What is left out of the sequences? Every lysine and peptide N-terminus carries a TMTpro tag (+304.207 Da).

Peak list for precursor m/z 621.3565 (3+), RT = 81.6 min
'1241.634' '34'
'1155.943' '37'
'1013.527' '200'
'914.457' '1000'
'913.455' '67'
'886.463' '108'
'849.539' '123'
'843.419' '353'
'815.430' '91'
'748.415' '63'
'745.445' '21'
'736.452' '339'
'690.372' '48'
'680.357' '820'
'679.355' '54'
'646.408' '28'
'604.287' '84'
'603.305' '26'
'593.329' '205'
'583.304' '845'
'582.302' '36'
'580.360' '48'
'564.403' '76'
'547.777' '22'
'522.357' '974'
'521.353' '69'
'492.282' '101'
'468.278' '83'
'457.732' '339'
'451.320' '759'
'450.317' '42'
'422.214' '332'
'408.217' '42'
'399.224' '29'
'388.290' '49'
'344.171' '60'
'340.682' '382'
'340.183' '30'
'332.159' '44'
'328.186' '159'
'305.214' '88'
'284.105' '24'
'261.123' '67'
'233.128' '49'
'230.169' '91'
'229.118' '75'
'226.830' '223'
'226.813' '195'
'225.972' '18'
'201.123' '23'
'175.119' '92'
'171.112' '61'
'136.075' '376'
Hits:
#1 YDPYAVLDVAK, 99%
PTMs: only the fixed ones | Chemical formula: C75[13C]14H138N14[15N]4O24 | Error: -0.3 ppm | Explained intensity: 70% | From protein: Uncharacterized protein (Bd1012, Q6MP53) | Species: Bdellovibrio bacteriovorus | Order not fixed by the main ion series: none
Fragment matches: 136.075 Y immonium, 171.112 internal-AV, 201.123 internal-LD-CO, 229.118 internal-LD, 233.128 internal-PY-CO, 261.123 internal-PY, 305.214 intact tag, 328.186 internal-VLD, 332.159 internal-PYA, 399.224 internal-AVLD, 451.320 y1, 468.278 b1, 522.357 y2, 583.304 b2, 680.357 b3, 736.452 y4, 815.430 a4, 843.419 b4, 849.539 y5, 886.463 a5, 914.457 b5, 1013.527 b6, 1241.634 b8

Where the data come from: Origin (species): Bdellovibrio bacteriovorus HD100. The sample: strain: HD100 and K-12 MG1655; material: cell pellet; genotype: wild type; medium: Ca/HEPES buffer. The protein sample was treated with trypsin for digestion. MS used: Orbitrap Fusion Lumos.